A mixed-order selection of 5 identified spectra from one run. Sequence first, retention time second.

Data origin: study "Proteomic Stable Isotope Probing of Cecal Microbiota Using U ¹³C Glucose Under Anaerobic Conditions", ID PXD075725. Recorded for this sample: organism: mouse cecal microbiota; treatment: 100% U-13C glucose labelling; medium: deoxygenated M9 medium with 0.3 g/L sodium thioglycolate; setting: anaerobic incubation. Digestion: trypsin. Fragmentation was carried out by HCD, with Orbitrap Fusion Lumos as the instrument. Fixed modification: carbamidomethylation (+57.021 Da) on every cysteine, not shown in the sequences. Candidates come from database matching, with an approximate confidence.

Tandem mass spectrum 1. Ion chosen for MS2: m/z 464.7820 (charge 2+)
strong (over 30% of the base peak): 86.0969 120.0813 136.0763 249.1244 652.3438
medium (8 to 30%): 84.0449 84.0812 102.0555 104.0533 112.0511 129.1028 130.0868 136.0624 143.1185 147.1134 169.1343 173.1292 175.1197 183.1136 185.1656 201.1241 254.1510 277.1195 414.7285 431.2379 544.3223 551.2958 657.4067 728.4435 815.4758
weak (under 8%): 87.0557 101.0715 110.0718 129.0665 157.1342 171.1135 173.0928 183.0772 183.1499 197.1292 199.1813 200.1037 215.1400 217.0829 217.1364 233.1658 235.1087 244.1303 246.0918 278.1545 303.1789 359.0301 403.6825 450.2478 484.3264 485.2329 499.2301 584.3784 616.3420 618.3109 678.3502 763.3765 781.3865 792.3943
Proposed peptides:
#1 LSALIQQR (99%)
What each peak is: 84.0449 -> immonium Q-NH3, 86.0969 -> immonium L/I, 101.0715 -> immonium Q, 173.1292 -> a2, 175.1197 -> y1, 183.1136 -> b2-H2O, 201.1241 -> b2, 254.1510 -> b3-H2O, 303.1789 -> y2, 431.2379 -> y3, 544.3223 -> y4, 657.4067 -> y5, 728.4435 -> y6, 815.4758 -> y7
RT (min): 17.9

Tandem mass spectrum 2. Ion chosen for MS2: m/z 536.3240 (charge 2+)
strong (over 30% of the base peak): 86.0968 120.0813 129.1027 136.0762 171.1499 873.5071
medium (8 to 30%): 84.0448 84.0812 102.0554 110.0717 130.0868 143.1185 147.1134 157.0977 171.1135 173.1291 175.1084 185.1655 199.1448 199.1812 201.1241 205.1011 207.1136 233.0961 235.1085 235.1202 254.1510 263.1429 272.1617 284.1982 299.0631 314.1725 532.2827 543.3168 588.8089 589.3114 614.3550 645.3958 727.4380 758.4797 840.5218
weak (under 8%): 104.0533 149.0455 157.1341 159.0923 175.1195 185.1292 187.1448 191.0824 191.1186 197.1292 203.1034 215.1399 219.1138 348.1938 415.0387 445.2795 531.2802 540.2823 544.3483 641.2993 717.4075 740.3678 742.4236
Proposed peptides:
#1 VVDLTVNLAK (99%)
What each peak is: 84.0812 -> immonium K-NH3, 86.0968 -> immonium L/I, 129.1027 -> y1-H2O, 130.0868 -> y1-NH3, 147.1134 -> y1, 171.1499 -> a2, 199.1448 -> b2, 201.1241 -> y2-NH3, 314.1725 -> b3, 445.2795 -> y4, 544.3483 -> y5, 645.3958 -> y6, 758.4797 -> y7, 873.5071 -> y8
RT (min): 39.1

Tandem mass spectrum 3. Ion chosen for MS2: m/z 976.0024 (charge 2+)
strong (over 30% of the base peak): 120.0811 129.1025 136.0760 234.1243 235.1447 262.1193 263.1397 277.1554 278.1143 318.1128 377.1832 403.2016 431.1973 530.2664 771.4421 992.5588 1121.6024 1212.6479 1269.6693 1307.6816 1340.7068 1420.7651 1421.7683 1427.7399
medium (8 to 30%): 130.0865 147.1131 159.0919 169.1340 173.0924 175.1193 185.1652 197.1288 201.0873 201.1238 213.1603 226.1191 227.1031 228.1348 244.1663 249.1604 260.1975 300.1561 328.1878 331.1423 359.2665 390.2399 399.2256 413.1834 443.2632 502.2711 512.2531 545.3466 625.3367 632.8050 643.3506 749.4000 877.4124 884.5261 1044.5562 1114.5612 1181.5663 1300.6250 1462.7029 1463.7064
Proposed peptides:
#1 VYNFSAGPACLPEWVLK (90%)
What each peak is: 120.0811 -> immonium F, 129.1025 -> y1-H2O, 130.0865 -> y1-NH3, 136.0760 -> immonium Y, 147.1131 -> y1, 159.0919 -> immonium W, 226.1191 -> int(AGP), 235.1447 -> a2, 260.1975 -> y2, 263.1397 -> b2, 359.2665 -> y3, 377.1832 -> b3, 413.1834 -> int(PEW), 512.2531 -> int(PEWV), 545.3466 -> y4, 625.3367 -> int(PEWVL), 771.4421 -> y6, 884.5261 -> y7, 1044.5562 -> y8, 1212.6479 -> y10, 1269.6693 -> y11, 1340.7068 -> y12, 1427.7399 -> y13
RT (min): 75.4

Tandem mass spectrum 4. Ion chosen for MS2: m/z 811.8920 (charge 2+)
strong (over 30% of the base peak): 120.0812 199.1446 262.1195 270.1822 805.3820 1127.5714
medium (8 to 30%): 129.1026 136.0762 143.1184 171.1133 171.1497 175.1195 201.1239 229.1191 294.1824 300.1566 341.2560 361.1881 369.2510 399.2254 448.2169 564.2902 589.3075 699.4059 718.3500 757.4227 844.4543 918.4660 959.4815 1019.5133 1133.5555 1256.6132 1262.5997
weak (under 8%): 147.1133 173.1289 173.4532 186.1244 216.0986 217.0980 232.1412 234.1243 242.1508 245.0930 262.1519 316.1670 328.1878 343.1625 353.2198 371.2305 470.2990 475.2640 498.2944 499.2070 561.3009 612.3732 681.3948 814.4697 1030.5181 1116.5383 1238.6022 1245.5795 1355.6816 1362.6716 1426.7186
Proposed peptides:
#1 FNVENTLSENGGVSR (99%)
What each peak is: 120.0812 -> immonium F, 175.1195 -> y1, 234.1243 -> a2, 245.0930 -> b2-NH3, 262.1195 -> b2, 262.1519 -> y2, 343.1625 -> int(NVE), 361.1881 -> b3, 475.2640 -> y5, 589.3075 -> y6, 718.3500 -> y7, 805.3820 -> y8, 918.4660 -> y9, 1019.5133 -> y10, 1116.5383 -> y11-NH3, 1133.5555 -> y11, 1245.5795 -> y12-NH3, 1262.5997 -> y12
RT (min): 37.1

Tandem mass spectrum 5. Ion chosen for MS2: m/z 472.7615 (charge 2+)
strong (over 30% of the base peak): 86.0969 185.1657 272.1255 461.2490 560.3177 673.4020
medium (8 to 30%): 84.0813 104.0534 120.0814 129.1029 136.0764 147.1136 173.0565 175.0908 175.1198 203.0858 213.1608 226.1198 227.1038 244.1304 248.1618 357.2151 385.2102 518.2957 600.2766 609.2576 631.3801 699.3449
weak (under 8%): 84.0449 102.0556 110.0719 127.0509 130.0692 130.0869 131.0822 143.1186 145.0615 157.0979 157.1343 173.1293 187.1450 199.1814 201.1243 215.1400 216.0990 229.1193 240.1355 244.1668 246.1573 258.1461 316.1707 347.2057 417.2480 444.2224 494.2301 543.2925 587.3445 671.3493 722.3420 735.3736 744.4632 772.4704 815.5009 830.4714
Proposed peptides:
#1 N[Deamidated]GVLVNTAR (95%)
What each peak is: 86.0969 -> immonium L/I, 129.1029 -> int(GV-CO), 145.0615 -> a2, 157.0979 -> int(GV), 173.0565 -> b2, 175.1198 -> y1, 185.1657 -> int(VL-CO), 213.1608 -> int(VL), 216.0990 -> int(NT), 244.1304 -> a3, 246.1573 -> y2, 272.1255 -> b3, 347.2057 -> y3, 357.2151 -> a4, 385.2102 -> b4, 444.2224 -> y4-NH3, 461.2490 -> y4, 543.2925 -> y5-NH3, 560.3177 -> y5, 673.4020 -> y6, 772.4704 -> y7
RT (min): 18.4